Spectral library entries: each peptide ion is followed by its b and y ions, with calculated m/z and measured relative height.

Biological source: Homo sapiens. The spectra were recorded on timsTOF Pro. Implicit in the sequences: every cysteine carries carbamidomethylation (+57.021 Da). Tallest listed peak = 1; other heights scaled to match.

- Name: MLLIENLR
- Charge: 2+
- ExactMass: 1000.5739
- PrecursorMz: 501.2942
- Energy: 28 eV
#peak_mz Abundance annotation
245.132 0.496 b2+
358.216 0.469 b3+
402.246 0.248 y3+
471.300 0.080 b4+
531.289 0.460 y4+
644.373 1.000 y5+
757.457 0.850 y6+

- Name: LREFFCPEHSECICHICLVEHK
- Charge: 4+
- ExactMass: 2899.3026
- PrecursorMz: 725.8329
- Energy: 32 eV
#peak_mz Abundance annotation
399.235 0.490 b3+
427.205 0.453 b6++
449.744 0.698 y7++
512.283 1.000 y4+
598.289 0.434 y9++
608.782 0.396 b9++
734.846 0.519 y11++
785.397 0.453 y6+
796.835 0.745 b12++
799.368 0.547 y12++
853.403 0.566 b6+
898.482 0.434 y7+
911.413 0.462 y14++
933.392 0.576 b14++
1195.021 0.462 b18++
1303.589 0.094 b10+

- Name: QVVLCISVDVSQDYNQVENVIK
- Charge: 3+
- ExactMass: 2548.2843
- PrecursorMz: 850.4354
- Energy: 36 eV
#peak_mz Abundance annotation
228.134 0.673 b2+
327.203 1.000 b3+
440.287 0.533 b4+
875.436 0.139 y15++
1055.510 0.388 y18++
1112.052 0.370 y19++
1113.597 0.412 b10+
1161.586 0.309 y20++

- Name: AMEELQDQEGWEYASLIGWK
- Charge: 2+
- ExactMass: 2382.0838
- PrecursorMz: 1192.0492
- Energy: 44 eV
#peak_mz Abundance annotation
333.192 0.747 y2+
390.214 0.732 y3+
503.298 0.620 y4+
574.254 0.268 b5+
616.382 0.591 y5+
702.313 0.563 b6+
703.414 0.578 y6+
774.451 0.310 y7+
817.340 0.718 b7+
937.514 0.310 y8+
945.398 0.535 b8+
1066.557 0.296 y9+
1074.441 1.000 b9+
1131.462 0.296 b10+
1309.658 0.408 y11+
1317.542 0.549 b11+
1438.700 0.465 y12+
1681.786 0.282 y14+

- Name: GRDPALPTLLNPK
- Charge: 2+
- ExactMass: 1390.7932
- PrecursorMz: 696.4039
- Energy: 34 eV
#peak_mz Abundance annotation
244.166 0.500 y2+
329.157 0.476 b3+
358.208 1.000 y3+
497.247 0.549 b5+
584.377 0.134 y5+
610.331 0.524 b6+
707.383 0.256 b7+
782.477 0.305 y7+
808.431 0.500 b8+
921.515 0.451 b9+
1034.599 0.561 b10+
1063.651 0.415 y10+
1148.642 0.232 b11+

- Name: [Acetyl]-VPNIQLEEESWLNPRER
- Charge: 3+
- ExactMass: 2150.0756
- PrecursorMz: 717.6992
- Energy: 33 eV
#peak_mz Abundance annotation
460.263 0.478 y3+
529.281 0.554 y8++
671.358 0.913 y5+
779.386 0.620 y12++
843.416 0.098 y13++
899.958 0.859 y14++
956.979 1.000 y15++
1367.648 0.228 b11+
1594.775 0.239 b13+

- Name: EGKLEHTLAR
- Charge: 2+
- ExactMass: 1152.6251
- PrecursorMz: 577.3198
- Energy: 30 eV
#peak_mz Abundance annotation
428.250 0.578 b4+
460.288 0.803 y4+
557.293 0.591 b5+
597.347 0.845 y5+
694.352 0.310 b6+
726.389 1.000 y6+
839.473 0.704 y7+

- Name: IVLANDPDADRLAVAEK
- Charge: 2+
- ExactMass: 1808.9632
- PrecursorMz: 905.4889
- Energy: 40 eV
#peak_mz Abundance annotation
213.160 0.185 b2+
347.193 0.169 y3+
397.281 0.785 b4+
446.261 0.308 y4+
511.324 0.923 b5+
626.351 0.969 b6+
786.483 1.000 y7+
838.430 0.708 b8+
909.468 0.523 b9+
972.547 0.569 y9+
1024.495 0.154 b10+
1184.627 0.323 y11+
1293.680 0.523 b12+
1299.654 0.646 y12+
1463.785 0.292 b14+
1484.734 0.138 y14+
1534.822 0.169 b15+
1663.865 0.492 b16+

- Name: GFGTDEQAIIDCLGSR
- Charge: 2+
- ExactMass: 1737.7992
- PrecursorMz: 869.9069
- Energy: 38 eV
#peak_mz Abundance annotation
319.172 0.662 y3+
363.166 0.437 b4+
478.193 0.338 b5+
592.287 0.972 y5+
607.236 1.000 b6+
707.314 0.972 y6+
735.294 0.155 b7+
806.332 0.535 b8+
820.398 0.732 y7+
919.416 0.296 b9+
933.482 0.634 y8+
1004.519 0.465 y9+
1032.500 0.493 b10+
1132.578 0.521 y10+
1307.557 0.310 b12+

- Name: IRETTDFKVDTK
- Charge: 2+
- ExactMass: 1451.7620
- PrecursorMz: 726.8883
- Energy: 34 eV
#peak_mz Abundance annotation
270.192 0.375 b2+
363.187 1.000 y3+
462.256 0.403 y4+
590.351 0.597 y5+
601.330 0.472 b5+
716.357 0.583 b6+
737.419 0.167 y6+
852.446 0.444 y7+
863.426 0.347 b7+
991.521 0.667 b8+
1090.589 0.139 b9+
1183.584 0.333 y10+
1205.616 0.556 b10+

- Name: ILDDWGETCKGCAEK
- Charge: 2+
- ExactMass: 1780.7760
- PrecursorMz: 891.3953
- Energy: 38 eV
#peak_mz Abundance annotation
276.155 0.279 y2+
347.193 0.756 y3+
457.229 0.942 b4+
507.223 0.732 y4+
564.245 0.465 y5+
643.309 0.326 b5+
700.330 1.000 b6+
852.370 0.337 y7+
953.418 0.384 y8+
1082.460 0.209 y9+
1139.482 0.593 y10+
1218.546 0.128 b10+
1275.567 0.302 b11+
1325.561 0.291 y11+
1435.598 0.430 b12+
1440.588 0.244 y12+
1506.635 0.488 b13+

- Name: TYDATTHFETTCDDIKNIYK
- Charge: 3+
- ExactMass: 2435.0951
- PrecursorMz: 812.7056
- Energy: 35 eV
#peak_mz Abundance annotation
265.118 0.543 b2+
310.176 0.495 y2+
380.145 0.514 b3+
389.745 1.000 y6++
423.260 0.276 y3+
447.258 0.438 y7++
451.182 0.314 b4+
504.772 0.390 y8++
537.303 0.505 y4+
552.230 0.190 b5+
584.251 0.190 b10++
584.787 0.190 y9++
635.311 0.314 y10++
665.398 0.476 y5+
685.835 0.229 y11++
750.356 0.295 y12++
778.482 0.219 y6+
790.337 0.257 b7+
829.817 0.181 b14++
892.420 0.190 y14++
893.509 0.333 y7+
942.943 1.000 y15++
950.407 0.209 b16++
993.467 0.448 y16++
1008.536 0.324 y8+
1028.986 0.229 y17++
1063.970 0.543 b18++
1066.448 0.095 b9+
1086.499 0.791 y18++
1167.495 0.171 b10+
1168.031 0.181 y19++
1168.567 0.229 y9+
1269.614 0.352 y10+
1646.773 0.476 y13+
1658.628 0.362 b14+